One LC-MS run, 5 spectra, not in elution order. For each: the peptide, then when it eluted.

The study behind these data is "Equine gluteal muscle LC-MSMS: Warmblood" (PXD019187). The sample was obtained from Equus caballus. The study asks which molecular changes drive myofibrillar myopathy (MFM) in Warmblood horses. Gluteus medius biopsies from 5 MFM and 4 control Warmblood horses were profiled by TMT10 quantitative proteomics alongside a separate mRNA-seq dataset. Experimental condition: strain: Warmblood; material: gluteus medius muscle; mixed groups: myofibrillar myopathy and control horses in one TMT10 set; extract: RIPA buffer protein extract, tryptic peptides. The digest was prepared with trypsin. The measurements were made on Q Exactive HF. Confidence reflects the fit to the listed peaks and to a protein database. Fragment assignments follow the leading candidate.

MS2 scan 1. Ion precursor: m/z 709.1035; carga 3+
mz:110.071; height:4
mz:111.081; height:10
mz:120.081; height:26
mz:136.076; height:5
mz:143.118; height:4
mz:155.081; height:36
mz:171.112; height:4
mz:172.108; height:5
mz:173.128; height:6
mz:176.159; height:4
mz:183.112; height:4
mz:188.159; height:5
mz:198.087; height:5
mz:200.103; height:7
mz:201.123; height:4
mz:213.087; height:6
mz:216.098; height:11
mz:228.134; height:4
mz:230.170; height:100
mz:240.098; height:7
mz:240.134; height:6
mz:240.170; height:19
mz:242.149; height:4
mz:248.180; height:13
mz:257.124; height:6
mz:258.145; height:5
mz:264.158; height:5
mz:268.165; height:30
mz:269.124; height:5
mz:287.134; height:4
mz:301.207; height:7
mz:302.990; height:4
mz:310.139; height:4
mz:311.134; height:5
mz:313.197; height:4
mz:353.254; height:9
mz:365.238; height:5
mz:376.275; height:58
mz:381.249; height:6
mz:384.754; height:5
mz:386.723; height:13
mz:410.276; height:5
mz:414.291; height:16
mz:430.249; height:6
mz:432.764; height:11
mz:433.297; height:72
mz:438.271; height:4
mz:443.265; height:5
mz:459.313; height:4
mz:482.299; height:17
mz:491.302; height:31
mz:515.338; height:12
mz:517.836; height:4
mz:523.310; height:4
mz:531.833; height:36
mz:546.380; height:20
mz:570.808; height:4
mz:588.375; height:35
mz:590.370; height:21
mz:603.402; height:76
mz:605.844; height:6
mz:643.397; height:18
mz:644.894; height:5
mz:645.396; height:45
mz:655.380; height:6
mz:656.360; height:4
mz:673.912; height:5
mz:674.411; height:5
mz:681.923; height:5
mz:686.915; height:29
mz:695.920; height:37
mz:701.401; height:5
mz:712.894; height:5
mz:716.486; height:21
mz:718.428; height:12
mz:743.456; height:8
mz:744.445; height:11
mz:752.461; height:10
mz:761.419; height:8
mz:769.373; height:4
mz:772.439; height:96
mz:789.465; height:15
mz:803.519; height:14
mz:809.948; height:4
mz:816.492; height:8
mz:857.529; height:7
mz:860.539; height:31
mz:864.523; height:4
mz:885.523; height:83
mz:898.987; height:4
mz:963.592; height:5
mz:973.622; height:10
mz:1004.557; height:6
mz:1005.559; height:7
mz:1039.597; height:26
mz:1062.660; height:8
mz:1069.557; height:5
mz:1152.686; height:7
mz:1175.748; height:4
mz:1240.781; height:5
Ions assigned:
* 376.28 = y1 +K[TMT6plex]
* 433.30 = y2 +G
* 546.38 = y3 +L
* 603.40 = y4 +G
* 716.49 = y5 +L
* 803.52 = y6 +S
* 860.54 = y7 +G
* 973.62 = y8 +L
* 1240.78 = y11 +PGL
* 301.21 = b1 +[TMT6plex]-A
* 414.29 = b2 +I
* 515.34 = b3 +T
* 643.40 = b4 +Q
* 772.44 = b5 +E
* 885.52 = b6 +L
* 1039.60 = b8 +PG
* 1152.69 = b9 +L
* 744.45 = a5
* 857.53 = a6
* 228.13 = internal GLG
* 240.13 = internal LGS-H2O
* 258.15 = internal LGS
* 268.17 = internal LPG
* 381.25 = internal LPGL
* 438.27 = internal PGLLG
* 230.17 = cleaved tag
Interpretation: [TMT6plex]-AITQELPGLLGSLGLGK[TMT6plex] (confidence 99%)
Eluted at 93.8 min

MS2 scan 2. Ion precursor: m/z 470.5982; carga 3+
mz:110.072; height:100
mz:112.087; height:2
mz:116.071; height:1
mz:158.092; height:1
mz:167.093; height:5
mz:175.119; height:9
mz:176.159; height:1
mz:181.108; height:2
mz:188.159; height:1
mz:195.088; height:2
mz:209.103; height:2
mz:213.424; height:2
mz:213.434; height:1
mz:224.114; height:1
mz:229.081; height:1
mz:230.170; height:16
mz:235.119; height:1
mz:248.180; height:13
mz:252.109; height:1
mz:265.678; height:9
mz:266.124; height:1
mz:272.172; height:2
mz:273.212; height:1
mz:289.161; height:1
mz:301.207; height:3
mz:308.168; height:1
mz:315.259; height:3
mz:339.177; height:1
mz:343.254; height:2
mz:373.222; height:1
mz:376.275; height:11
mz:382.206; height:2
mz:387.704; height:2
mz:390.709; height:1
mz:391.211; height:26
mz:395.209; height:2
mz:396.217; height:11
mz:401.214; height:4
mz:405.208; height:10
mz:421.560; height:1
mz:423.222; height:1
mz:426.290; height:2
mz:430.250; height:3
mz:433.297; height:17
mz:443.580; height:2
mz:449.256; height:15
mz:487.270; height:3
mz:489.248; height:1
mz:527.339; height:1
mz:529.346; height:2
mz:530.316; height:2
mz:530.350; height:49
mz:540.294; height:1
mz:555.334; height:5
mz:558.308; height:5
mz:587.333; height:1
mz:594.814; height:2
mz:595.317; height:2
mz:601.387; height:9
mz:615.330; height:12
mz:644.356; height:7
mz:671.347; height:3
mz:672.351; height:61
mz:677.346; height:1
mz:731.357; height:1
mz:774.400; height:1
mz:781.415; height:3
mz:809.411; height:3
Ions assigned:
* 376.28 = y1 +K[TMT6plex]
* 433.30 = y2 +G
* 530.35 = y3 +P
* 265.68 = y3^2+
* 601.39 = y4 +A
* 301.21 = b1 +[TMT6plex]-A
* 430.25 = b2 +E
* 487.27 = b3 +G
* 558.31 = b4 +A
* 615.33 = b5 +G
* 672.35 = b6 +G
* 809.41 = b7 +H
* 405.21 = b7^2+
* 489.25 = b9^2+ +AP
* 540.29 = b4-H2O
* 273.21 = a1
* 530.32 = a4
* 587.33 = a5
* 644.36 = a6
* 781.42 = a7
* 167.09 = internal GH-CO
* 181.11 = internal HA-CO
* 195.09 = internal GH
* 209.10 = internal HA
* 252.11 = internal GGH
* 266.12 = internal GHA
* 110.07 = Imm-H
* 230.17 = cleaved tag
Interpretation: [TMT6plex]-AEGAGGHAPGK[TMT6plex] (confidence 99%)
Eluted at 24.1 min

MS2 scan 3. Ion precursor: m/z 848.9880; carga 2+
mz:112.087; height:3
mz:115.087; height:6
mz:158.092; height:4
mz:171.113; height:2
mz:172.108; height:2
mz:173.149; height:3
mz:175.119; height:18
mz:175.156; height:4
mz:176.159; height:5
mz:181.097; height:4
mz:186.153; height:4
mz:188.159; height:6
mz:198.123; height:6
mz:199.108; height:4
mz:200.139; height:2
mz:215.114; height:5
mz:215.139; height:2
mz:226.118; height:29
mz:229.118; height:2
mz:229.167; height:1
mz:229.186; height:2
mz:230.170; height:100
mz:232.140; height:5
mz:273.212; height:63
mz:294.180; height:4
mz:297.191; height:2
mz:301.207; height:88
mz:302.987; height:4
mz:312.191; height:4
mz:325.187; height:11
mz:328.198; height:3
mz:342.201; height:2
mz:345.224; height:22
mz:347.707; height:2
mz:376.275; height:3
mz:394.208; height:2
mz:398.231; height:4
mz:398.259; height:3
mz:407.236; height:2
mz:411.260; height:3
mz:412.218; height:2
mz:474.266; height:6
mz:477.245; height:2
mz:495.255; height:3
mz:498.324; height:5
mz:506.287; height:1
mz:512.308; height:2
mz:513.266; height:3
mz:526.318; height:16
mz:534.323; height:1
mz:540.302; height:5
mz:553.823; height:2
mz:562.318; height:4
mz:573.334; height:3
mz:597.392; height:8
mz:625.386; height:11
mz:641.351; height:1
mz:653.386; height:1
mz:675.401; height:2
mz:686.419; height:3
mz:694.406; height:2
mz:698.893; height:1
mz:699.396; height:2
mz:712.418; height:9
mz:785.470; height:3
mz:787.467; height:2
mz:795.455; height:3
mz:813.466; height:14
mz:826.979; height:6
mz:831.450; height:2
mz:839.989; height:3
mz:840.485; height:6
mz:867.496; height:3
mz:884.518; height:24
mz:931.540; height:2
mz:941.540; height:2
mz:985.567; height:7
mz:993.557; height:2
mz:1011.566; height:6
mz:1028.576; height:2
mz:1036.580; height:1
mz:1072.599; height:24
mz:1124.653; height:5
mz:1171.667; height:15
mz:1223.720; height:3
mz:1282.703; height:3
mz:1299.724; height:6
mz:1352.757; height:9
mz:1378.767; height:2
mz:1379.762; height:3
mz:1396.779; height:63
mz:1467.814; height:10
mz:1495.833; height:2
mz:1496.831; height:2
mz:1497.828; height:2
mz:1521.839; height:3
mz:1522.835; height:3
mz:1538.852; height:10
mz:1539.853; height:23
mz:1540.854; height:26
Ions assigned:
* 175.12 = y1 +R
* 232.14 = y2 +G
* 345.22 = y3 +I
* 474.27 = y4 +E
* 573.33 = y5 +V
* 686.42 = y6 +L
* 787.47 = y7 +T
* 884.52 = y8 +P
* 985.57 = y9 +T
* 1072.60 = y10 +S
* 1171.67 = y11 +V
* 1299.72 = y12 +Q
* 1396.78 = y13 +P
* 698.89 = y13^2+
* 301.21 = b1 +[TMT6plex]-A
* 398.26 = b2 +P
* 526.32 = b3 +Q
* 625.39 = b4 +V
* 712.42 = b5 +S
* 813.47 = b6 +T
* 1011.57 = b8 +PT
* 1124.65 = b9 +L
* 1223.72 = b10 +V
* 1352.76 = b11 +E
* 158.09 = y1-NH3
* 215.11 = y2-NH3
* 328.20 = y3-NH3
* 867.50 = y8-NH3
* 1282.70 = y12-NH3
* 1378.77 = y13-H2O
* 1379.76 = y13-NH3
* 694.41 = b5-H2O
* 795.46 = b6-H2O
* 993.56 = b8-H2O
* 273.21 = a1
* 498.32 = a3
* 597.39 = a4
* 785.47 = a6
* 839.99 = precursor-H2O^2+
* 840.49 = precursor-NH3^2+
* 171.11 = internal IG
* 181.10 = internal TP-H2O
* 198.12 = internal PQ-CO
* 199.11 = internal TP
* 215.14 = internal TL
* 226.12 = internal PQ
* 229.12 = internal VE
* 294.18 = internal PTL-H2O
* 312.19 = internal PTL
* 325.19 = internal PQV
* 342.20 = internal LVE
* 411.26 = internal PTLV
* 412.22 = internal PQVS
* 513.27 = internal PQVST
* 540.30 = internal PTLVE
* 653.39 = internal PTLVEI
* 112.09 = Imm-R-NH3
* 230.17 = cleaved tag
* 699.40 = y13^2+ isotope
Interpretation: [TMT6plex]-APQVSTPTLVEIGR (confidence 99%)
Eluted at 64.5 min

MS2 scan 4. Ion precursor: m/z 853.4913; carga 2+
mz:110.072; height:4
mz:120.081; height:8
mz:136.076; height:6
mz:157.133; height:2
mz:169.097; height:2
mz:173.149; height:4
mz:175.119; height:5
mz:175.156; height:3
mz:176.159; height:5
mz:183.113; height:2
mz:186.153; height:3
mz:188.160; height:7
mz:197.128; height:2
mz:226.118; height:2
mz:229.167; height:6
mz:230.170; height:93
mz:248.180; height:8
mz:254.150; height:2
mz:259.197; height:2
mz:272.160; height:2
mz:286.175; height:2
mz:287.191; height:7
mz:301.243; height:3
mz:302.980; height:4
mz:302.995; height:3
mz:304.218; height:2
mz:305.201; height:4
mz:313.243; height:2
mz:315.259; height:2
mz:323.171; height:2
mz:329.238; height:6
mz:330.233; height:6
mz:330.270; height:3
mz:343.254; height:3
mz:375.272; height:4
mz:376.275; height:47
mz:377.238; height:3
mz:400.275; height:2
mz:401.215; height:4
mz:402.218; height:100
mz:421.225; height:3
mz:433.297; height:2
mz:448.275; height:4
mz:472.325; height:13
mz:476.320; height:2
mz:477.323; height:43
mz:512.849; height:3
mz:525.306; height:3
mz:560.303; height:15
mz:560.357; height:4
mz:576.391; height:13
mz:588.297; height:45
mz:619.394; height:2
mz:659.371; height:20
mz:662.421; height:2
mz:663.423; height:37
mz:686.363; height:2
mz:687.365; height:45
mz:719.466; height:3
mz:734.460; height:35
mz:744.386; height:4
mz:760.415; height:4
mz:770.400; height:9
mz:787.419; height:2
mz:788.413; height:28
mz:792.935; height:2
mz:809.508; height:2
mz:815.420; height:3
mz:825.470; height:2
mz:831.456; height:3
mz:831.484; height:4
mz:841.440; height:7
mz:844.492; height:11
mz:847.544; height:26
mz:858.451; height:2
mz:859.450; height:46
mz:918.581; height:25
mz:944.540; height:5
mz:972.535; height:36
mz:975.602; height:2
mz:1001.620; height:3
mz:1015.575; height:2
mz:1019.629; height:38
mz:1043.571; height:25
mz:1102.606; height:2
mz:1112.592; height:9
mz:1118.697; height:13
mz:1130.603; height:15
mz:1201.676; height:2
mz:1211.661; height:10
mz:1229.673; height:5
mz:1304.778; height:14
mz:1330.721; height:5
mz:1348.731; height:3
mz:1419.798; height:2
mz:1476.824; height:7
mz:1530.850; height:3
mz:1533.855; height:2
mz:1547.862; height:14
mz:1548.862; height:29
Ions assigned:
* 376.28 = y1 +K[TMT6plex]
* 477.32 = y2 +T
* 576.39 = y3 +V
* 663.42 = y4 +S
* 734.46 = y5 +A
* 847.54 = y6 +L
* 918.58 = y7 +A
* 1019.63 = y8 +T
* 1118.70 = y9 +V
* 1304.78 = y10 +W
* 1419.80 = y11 +D
* 287.19 = b1 +[TMT6plex]-G
* 402.22 = b2 +D
* 588.30 = b3 +W
* 687.37 = b4 +V
* 788.41 = b5 +T
* 859.45 = b6 +A
* 972.54 = b7 +L
* 1043.57 = b8 +A
* 1130.60 = b9 +S
* 1229.67 = b10 +V
* 1330.72 = b11 +T
* 1001.62 = y8-H2O
* 770.40 = b5-H2O
* 841.44 = b6-H2O
* 1112.59 = b9-H2O
* 1211.66 = b10-H2O
* 259.20 = a1
* 560.30 = a3
* 659.37 = a4
* 760.42 = a5
* 831.46 = a6
* 944.54 = a7
* 1015.58 = a8
* 1102.61 = a9
* 1201.68 = a10
* 844.49 = precursor-H2O^2+
* 254.15 = internal VTA-H2O
* 272.16 = internal VTA
* 286.18 = internal TAL
* 230.17 = cleaved tag
Interpretation: [TMT6plex]-GDWVTALASVTK[TMT6plex] (confidence 99%)
Eluted at 86.5 min

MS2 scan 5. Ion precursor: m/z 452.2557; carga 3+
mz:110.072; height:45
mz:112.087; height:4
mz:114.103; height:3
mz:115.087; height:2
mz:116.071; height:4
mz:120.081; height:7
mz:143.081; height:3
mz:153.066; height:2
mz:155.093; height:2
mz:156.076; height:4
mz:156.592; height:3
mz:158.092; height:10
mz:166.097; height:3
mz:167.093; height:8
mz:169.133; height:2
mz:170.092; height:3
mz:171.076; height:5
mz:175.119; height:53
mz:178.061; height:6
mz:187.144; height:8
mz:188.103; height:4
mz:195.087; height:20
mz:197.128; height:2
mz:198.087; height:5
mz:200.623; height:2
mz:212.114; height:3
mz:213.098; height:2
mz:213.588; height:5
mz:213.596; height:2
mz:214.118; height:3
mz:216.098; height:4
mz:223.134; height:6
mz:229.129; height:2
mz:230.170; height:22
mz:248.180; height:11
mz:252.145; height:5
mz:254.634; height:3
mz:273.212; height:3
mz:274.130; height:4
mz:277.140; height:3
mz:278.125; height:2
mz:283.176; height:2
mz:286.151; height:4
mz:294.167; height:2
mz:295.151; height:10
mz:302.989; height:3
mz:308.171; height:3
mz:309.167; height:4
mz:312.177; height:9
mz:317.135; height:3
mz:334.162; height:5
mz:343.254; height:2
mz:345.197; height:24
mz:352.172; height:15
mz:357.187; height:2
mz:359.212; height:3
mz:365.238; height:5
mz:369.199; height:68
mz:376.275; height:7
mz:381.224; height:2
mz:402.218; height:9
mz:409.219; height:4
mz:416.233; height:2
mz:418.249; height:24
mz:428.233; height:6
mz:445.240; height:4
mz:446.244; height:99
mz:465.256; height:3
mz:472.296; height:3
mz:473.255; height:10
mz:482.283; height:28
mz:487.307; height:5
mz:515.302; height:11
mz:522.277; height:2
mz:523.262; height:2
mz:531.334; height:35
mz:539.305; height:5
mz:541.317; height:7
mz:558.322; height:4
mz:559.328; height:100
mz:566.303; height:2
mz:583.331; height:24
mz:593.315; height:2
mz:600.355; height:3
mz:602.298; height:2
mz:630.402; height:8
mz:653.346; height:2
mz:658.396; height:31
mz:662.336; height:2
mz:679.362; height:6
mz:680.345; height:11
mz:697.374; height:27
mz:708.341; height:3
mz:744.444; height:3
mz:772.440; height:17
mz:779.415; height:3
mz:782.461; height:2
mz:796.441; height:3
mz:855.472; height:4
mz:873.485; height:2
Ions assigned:
* 175.12 = y1 +R
* 312.18 = y2 +H
* 156.59 = y2^2+
* 369.20 = y3 +G
* 482.28 = y4 +I
* 583.33 = y5 +T
* 697.37 = y6 +N
* 796.44 = y7 +V
* 345.20 = b1 +[TMT6plex]-D
* 446.24 = b2 +T
* 559.33 = b3 +L
* 658.40 = b4 +V
* 772.44 = b5 +N
* 873.49 = b6 +T
* 158.09 = y1-NH3
* 294.17 = y2-H2O
* 295.15 = y2-NH3
* 352.17 = y3-NH3
* 465.26 = y4-NH3
* 566.30 = y5-NH3
* 679.36 = y6-H2O
* 680.35 = y6-NH3
* 779.42 = y7-NH3
* 428.23 = b2-H2O
* 541.32 = b3-H2O
* 855.47 = b6-H2O
* 418.25 = a2
* 531.33 = a3
* 630.40 = a4
* 744.44 = a5
* 167.09 = internal GH-CO
* 188.10 = internal NT-CO
* 195.09 = internal GH
* 198.09 = internal NT-H2O
* 214.12 = internal VN
* 216.10 = internal NT
* 308.17 = internal IGH
* 409.22 = internal TIGH
* 110.07 = Imm-H
* 112.09 = Imm-R-NH3
* 230.17 = cleaved tag
Interpretation: [TMT6plex]-DTLVNTIGHR (confidence 99%)
Eluted at 41.5 min